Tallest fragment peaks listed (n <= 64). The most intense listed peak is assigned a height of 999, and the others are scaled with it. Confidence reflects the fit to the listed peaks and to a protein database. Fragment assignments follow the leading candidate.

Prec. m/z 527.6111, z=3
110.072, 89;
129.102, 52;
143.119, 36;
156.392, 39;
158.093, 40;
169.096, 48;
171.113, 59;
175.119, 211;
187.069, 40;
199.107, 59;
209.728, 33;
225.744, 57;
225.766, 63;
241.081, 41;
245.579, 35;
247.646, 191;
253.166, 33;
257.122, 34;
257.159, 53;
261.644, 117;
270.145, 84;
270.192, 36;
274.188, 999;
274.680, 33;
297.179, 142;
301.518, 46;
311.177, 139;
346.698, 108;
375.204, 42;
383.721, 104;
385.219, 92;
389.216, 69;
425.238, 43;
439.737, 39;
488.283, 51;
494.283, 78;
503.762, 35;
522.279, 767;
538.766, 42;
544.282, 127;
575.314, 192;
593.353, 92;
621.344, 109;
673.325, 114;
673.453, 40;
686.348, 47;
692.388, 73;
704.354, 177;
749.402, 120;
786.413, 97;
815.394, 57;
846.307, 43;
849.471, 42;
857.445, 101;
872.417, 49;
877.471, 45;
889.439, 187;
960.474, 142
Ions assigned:
y1 +R	175.12
y2 +V	274.19
y3 +D	389.22
y4 +V	488.28
y5 +S	575.31
y6 +E	704.35
y8 +GQ	889.44
y9 +A	960.47
b2 +LR	270.19
b3 +D	385.22
b4 +H	522.28
b4^2+	261.64
b5 +V	621.34
b5^2+	311.18
b6 +A	692.39
b6^2+	346.70
b7 +G	749.40
b7^2+	375.20
b8 +Q	877.47
b9^2+ +E	503.76
y1-NH3	158.09
y2-NH3	257.16
y6-H2O	686.35
y7-NH3	815.39
y8-NH3	872.42
b2-NH3	253.17
b10-NH3^2+	538.77
a4	494.28
a5	593.35
a8	849.47
internal-VA-CO	143.12
internal-VA	171.11
Imm-H	110.07
Peptide: LRDHVAGQESVDVR
Confidence: near certain
PTMs: none; Formula: C65H109N23O23; Calculated monoisotopic mass: 1579.8067 Da; Precursor error: +3.0 ppm; Share of listed intensity explained: 72%; Measured neutral mass: 1579.811 Da; Stretches of unproven order: L1-R2

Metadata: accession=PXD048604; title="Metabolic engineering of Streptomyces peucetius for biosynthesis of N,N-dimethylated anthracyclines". Taxonomy: Streptomyces peucetius subsp. caesius. Enzyme used for proteolysis: trypsin. Acquired on Q Exactive HF with HCD.